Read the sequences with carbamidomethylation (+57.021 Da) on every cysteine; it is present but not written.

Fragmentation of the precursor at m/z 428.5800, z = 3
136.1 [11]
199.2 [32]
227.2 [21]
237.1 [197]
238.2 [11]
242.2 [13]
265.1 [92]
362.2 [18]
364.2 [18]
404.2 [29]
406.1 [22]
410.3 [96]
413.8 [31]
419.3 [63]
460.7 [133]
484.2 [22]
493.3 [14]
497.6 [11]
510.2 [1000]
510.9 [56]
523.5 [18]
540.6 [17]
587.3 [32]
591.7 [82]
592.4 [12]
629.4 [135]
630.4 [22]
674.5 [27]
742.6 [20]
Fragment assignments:
404.2 → y(7)++
460.7 → y(8)++
510.2 → y(9)++
591.7 → y(10)++
265.1 → b(2)+
237.1 → a(2)+
Candidate: TYVIMGIANK(+8.01)R(+10.01)
Conf.: 80%
Neutral mass: 1282.718 Da

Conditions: The biological source of the sample is Staphylococcus aureus subsp. aureus str. Newman. Experimental condition: strain: Newman; material: cells; medium: chemically defined medium without methionine; treatment: methionine addition after methionine deprivation; dose: 10 mM methionine. Digestion enzyme: trypsin. Expect fragment mass errors of up to 0.5 m/z.